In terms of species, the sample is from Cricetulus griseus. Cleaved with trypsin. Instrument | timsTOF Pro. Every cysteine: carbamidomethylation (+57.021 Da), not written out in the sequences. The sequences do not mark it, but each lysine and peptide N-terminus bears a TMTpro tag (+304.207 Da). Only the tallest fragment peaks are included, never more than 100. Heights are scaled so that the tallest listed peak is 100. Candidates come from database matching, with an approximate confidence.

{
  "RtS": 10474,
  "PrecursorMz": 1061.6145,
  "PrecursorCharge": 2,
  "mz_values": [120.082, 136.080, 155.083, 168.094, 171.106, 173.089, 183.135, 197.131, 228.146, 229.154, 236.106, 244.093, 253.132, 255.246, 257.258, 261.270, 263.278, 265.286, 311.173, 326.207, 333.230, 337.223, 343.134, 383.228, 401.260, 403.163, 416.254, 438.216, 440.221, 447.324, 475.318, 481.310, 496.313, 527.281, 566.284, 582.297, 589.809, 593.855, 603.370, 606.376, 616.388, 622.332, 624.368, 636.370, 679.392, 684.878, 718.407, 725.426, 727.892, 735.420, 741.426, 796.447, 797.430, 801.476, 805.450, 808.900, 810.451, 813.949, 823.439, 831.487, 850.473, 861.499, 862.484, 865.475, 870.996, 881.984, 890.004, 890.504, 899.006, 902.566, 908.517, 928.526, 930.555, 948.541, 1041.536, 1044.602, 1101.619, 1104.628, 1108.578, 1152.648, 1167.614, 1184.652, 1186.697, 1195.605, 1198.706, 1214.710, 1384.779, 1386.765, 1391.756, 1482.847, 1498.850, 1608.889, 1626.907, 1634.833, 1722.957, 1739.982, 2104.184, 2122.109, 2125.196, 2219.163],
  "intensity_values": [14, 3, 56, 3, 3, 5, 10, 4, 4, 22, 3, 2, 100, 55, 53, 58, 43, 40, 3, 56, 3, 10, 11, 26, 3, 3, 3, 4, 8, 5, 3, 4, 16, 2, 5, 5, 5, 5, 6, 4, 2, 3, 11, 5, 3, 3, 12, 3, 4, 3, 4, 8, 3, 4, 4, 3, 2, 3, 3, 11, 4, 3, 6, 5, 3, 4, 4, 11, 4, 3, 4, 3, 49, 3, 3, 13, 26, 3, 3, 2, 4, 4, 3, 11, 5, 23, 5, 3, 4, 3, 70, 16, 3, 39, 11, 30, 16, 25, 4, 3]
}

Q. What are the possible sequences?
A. GLQDLVNGLGNLQLGPPL 99%

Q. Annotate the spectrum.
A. 229.154 y2, 326.207 y3, 383.228 y4, 496.313 y5, 624.368 y6, 908.517 y9, 475.318 b2, 718.407 b4, 831.487 b5, 930.555 b6, 1044.602 b7, 1101.619 b8, 1214.710 b9, 1498.850 b12, 1626.907 b13, 1739.982 b14, 1608.889 b13-H2O, 1722.957 b14-NH3, 447.324 a2, 902.566 a6

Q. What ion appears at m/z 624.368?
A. For m/z 624.368, the assignment is y6: the last 6 residues (QLGPPL), charge 1+.